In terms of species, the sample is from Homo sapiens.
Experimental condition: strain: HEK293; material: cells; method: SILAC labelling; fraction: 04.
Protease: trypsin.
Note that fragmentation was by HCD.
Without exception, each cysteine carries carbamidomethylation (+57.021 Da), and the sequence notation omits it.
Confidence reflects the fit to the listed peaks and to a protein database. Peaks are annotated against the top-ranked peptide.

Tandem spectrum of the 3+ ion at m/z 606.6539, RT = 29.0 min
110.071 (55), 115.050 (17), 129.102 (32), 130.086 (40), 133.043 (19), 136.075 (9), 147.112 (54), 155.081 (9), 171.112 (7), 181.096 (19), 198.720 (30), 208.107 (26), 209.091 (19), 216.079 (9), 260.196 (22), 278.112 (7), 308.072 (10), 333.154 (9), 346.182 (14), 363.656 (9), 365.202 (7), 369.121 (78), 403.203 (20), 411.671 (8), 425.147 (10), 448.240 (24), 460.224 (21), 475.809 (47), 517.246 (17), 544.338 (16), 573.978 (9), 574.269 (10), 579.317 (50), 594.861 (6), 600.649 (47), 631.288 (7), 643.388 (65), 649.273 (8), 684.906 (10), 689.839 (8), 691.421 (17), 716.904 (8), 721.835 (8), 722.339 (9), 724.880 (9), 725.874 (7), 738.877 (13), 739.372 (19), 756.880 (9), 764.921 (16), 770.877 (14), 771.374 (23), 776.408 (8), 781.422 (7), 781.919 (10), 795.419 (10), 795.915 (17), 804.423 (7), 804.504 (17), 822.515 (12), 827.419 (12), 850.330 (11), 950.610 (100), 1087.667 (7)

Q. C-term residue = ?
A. The residue is lysine (K).

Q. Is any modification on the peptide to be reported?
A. Yes, the peptide has oxidation on M4.

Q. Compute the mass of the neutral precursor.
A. It comes to 1816.940 Da, via (m/z − 1.00728) × 3.

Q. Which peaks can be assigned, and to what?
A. 147.11: y(1) +K | 260.20: y(2) +L | 950.61: y(8) | 475.81: y(8)²⁺ | 1087.67: y(9) +H | 544.34: y(9)²⁺ | 594.86: y(10)²⁺ +T | 643.39: y(11)²⁺ +P | 716.90: y(12)²⁺ +M(+15.99) | 129.10: y(1)-H2O | 130.09: y(1)-NH3 | 684.91: y(12)-CH4SO²⁺ | 208.11: b(2)-H2O | 209.09: b(2)-NH3 | 369.12: b(3)-NH3 | 850.33: b(7)-H2O | 721.84: b(12)-NH3²⁺ | 770.88: b(13)-H2O²⁺ | 771.37: b(13)-NH3²⁺ | 827.42: b(14)-H2O²⁺ | 600.65: p-H2O³⁺ | 308.07: internal CM(+15.99) | 691.42: internal PQRPLV | 110.07: imm H | 133.04: imm C(cam) | 722.34: b(12)-NH3²⁺ iso1

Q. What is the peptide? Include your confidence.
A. QPCM(+15.99)PTHPQRPLVLK
Posterior probability: 99%
Other candidates: none

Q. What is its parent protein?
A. Signal transducer and activator of transcription 1-alpha/beta (STAT1, P42224), residues 322 to 336; it is shared, with other genes numbering 1.